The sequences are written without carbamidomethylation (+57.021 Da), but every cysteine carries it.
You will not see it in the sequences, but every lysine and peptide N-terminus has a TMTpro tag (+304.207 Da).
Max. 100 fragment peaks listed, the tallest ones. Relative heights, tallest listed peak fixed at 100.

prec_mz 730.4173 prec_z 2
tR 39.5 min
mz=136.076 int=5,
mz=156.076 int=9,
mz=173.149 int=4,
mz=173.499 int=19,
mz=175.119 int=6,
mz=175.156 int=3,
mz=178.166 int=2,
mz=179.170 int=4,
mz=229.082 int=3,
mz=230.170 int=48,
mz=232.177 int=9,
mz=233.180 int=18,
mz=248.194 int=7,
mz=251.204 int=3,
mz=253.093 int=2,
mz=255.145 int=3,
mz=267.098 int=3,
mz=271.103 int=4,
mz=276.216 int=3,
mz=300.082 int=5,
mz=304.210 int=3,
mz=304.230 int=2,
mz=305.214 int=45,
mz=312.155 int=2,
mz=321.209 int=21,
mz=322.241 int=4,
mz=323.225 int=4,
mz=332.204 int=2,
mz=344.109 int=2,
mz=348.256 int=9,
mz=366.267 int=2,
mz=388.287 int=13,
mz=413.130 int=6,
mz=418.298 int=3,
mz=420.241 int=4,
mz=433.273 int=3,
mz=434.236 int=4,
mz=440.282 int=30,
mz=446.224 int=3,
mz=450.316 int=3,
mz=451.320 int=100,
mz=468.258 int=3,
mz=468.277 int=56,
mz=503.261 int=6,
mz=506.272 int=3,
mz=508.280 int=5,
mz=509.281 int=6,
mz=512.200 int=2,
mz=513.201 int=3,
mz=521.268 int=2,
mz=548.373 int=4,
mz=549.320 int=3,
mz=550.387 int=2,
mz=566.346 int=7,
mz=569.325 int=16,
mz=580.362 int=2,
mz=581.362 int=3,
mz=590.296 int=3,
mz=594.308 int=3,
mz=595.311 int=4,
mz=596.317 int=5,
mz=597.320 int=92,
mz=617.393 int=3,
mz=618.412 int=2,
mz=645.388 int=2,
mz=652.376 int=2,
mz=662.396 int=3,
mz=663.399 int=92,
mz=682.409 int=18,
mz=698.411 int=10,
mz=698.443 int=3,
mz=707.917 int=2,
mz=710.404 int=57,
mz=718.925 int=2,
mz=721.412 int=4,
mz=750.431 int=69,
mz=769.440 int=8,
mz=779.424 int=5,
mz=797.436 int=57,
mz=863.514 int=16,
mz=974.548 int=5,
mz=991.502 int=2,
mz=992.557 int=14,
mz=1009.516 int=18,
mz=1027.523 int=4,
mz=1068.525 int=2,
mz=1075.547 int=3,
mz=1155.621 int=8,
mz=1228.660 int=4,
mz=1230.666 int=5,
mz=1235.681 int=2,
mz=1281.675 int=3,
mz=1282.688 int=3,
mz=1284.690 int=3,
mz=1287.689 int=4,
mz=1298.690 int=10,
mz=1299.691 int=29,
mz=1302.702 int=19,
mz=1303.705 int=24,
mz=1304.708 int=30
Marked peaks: 451.32 = y1, 566.35 = y2, 663.40 = y3, 750.43 = y4, 863.51 = y5, 992.56 = y6, 468.28 = b1, 597.32 = b2, 710.40 = b3, 797.44 = b4, 1009.52 = b6, 549.32 = y2-NH3, 645.39 = y3-H2O, 974.55 = y6-H2O, 779.42 = b4-H2O, 991.50 = b6-H2O, 440.28 = a1, 569.33 = a2, 682.41 = a3, 769.44 = a4, 721.41 = precursor-H2O²⁺, 136.08 = immonium Y, 305.21 = intact tag
Top hit: YEISPDK
ID confidence: 99%
Next best: nothing close
Mods: only the fixed ones
Elemental formula: C54[13C]14H108N10[15N]4O20
Calculated monoisotopic mass: 1458.8215 Da
Organism: Rattus norvegicus
Residues the ladder does not order: none

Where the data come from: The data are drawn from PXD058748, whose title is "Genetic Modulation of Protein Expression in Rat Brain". Origin (species): Rattus norvegicus. Recorded for this sample: material: whole brain. Protein digestion was performed with trypsin. Instrument: Orbitrap Fusion (fragmentation by HCD).